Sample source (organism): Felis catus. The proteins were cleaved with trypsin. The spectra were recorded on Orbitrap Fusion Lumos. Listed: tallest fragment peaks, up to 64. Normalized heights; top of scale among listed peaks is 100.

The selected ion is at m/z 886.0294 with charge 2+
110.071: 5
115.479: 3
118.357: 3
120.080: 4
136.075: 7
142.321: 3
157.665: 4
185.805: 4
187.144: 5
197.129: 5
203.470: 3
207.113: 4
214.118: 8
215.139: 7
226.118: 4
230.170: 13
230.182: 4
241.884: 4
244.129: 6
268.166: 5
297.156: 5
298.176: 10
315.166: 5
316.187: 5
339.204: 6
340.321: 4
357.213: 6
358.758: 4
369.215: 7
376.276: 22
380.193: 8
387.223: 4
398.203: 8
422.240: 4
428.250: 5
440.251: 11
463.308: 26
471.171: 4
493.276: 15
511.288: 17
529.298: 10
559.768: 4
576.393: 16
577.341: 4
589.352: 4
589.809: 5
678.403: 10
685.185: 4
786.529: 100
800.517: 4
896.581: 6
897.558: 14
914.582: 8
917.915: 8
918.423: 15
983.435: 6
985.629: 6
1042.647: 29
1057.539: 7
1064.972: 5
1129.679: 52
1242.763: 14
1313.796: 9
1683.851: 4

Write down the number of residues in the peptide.
The peptide is 16 residues long.

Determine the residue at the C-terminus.
Lysine (K)

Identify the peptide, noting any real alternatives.
TLTAAAISGAQPLLSK[TMT6plex]
Confidence in the match: 99%

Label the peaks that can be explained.
187.144 a2; 197.129 b2-H2O; 214.118 AAA internal; 215.139 b2; 226.118 QP internal; 230.170 cleaved tag; 244.129 TAA internal; 297.156 AQP internal; 298.176 b3-H2O; 315.166 TAAA internal; 316.187 b3; 339.204 QPL internal; 357.213 LTAA internal; 369.215 b4-H2O; 376.276 y1; 387.223 b4; 440.251 b5-H2O; 463.308 y2; 511.288 b6-H2O; 529.298 b6; 576.393 y3; 786.529 y5; 896.581 y6-H2O; 897.558 y6-NH3; 914.582 y6; 985.629 y7; 1042.647 y8; 1129.679 y9; 1242.763 y10; 1313.796 y11

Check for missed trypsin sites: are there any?
None.

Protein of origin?
Perilipin (PLIN3, A0ABI8AS21), residues 75 to 90.

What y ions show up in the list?
y1, y2, y3, y5, y6, y7, y8, y9, y10 and y11.

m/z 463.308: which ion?
At m/z 463.308: y2, corresponding to the last 2 residues (SK), charge 1+.